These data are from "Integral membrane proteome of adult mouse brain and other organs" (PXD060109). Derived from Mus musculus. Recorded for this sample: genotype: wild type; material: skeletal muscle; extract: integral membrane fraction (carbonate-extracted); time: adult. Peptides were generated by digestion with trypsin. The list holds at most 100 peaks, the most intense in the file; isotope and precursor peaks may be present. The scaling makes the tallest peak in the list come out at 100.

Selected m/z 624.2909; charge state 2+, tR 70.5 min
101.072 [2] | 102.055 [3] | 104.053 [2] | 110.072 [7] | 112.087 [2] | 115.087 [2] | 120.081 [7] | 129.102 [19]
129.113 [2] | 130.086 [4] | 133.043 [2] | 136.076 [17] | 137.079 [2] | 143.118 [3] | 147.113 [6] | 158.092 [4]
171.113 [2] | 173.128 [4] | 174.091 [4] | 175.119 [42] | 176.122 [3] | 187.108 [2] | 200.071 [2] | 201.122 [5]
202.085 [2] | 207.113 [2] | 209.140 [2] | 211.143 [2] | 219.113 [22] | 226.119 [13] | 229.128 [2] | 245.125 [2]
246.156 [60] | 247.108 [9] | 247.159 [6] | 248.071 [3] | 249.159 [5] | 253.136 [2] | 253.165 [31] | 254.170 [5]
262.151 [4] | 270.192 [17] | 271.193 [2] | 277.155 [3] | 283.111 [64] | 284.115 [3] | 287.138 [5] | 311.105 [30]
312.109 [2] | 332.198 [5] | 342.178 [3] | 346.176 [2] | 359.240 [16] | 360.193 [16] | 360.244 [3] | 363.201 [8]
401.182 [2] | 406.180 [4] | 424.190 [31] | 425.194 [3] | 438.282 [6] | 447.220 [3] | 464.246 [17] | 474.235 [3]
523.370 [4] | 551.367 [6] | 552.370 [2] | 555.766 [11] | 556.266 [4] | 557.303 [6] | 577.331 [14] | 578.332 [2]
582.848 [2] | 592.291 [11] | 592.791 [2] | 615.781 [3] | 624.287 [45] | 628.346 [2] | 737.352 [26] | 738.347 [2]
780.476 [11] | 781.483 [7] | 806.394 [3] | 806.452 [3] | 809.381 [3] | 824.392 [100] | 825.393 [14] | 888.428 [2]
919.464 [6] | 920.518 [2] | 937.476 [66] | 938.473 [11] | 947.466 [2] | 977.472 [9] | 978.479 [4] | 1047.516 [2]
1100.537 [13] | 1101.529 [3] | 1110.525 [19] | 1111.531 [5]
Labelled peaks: y1 (175.119), y2 (262.151), y3 (363.201), y4 (464.246), y5 (577.331), y7 (824.392), y8 (937.476), y9 (1100.537), b2 (311.105), b3 (424.190), y1-NH3 (158.092), y2-NH3 (245.125), y4-NH3 (447.220), y8-H2O (919.464), b2-CH4SO (247.108), b3-CH4SO (360.193), b3-H2O (406.180), a2 (283.111), p-CH4SO^2 (592.291), p-NH3^2 (615.781), p^2 (624.287), int LS-CO (173.128), int LS (201.122), int SC(cam) (248.071), int YL-CO (249.159), int YL (277.155), int LSC(cam)L (474.235), imm(M) (104.053), imm(R-NH3) (112.087), imm(R) (129.113), imm(C(cam)) (133.043), imm(Y) (136.076), imm(Y) M+1 (137.079), y1 M+1 (176.122), a2 M+1 (284.115), b2 M+1 (312.109), b3 M+1 (425.194), y5 M+1 (578.332), p-CH4SO^2 M+1 (592.791), y7 M+1 (825.393), y8 M+1 (938.473)
Rank 1: M(ox)YLSC(cam)LTTSR
Match probability: 99%
Mods: oxidation on M1 and carbamidomethylation on C5; Formula: C51H86N14O18S2; Calculated mass: 1246.5686 Da; Mass error: -1.1 ppm; Precursor neutral mass: 1246.567 Da